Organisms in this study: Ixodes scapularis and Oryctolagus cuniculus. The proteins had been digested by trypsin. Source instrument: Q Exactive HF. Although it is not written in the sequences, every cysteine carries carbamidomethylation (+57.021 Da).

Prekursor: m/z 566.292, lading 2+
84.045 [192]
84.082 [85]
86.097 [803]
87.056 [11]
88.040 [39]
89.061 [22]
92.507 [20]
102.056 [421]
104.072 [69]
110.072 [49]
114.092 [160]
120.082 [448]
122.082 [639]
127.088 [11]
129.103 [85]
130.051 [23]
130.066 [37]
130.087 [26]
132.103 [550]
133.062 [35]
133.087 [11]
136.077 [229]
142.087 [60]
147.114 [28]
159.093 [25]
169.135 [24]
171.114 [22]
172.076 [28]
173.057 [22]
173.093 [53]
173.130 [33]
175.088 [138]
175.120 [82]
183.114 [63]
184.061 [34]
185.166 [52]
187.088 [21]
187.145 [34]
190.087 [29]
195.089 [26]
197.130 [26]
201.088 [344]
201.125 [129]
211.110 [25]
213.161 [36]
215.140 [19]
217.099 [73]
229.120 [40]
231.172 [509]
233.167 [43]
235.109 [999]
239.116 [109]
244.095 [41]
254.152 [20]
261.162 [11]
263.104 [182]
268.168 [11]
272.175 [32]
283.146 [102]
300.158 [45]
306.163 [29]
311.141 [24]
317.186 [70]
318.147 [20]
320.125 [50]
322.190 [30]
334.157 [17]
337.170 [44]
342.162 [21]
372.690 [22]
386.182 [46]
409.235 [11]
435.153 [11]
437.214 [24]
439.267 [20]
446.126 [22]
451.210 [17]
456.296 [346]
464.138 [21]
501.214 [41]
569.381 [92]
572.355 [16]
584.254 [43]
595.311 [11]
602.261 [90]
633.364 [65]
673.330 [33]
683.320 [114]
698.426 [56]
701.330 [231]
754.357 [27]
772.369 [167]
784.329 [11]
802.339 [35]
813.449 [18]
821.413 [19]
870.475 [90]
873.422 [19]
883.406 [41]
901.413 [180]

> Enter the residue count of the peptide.
The peptide has 10 residues.

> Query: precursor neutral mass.
Result 1130.569 Da; calc: (m/z − 1.00728) × 2.

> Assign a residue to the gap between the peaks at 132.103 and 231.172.
Between the peaks lies a gap of 99.069, matching valine (V), for which the residue mass is 99.068.

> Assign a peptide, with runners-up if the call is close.
THFDTVAEVL [99%]

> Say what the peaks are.
86.097 (imm. L/I), 132.103 (y1), 231.172 (y2), 120.082 (imm. F), 102.056 (imm. E), 701.330 (b6), 84.045 (imm. E-H2O), 901.413 (b8), 772.369 (b7), 114.092 (y1-H2O), 683.320 (b6-H2O), 239.116 (b2), 602.261 (b5), 110.072 (imm. H), 386.182 (b3), 300.158 (int VAE), 584.254 (b5-H2O), 883.406 (b8-H2O), 501.214 (b4), 88.040 (imm. D), 213.161 (y2-H2O), 754.357 (b7-H2O), 342.162 (b6-H2O++), 873.422 (a8), 451.210 (b8++)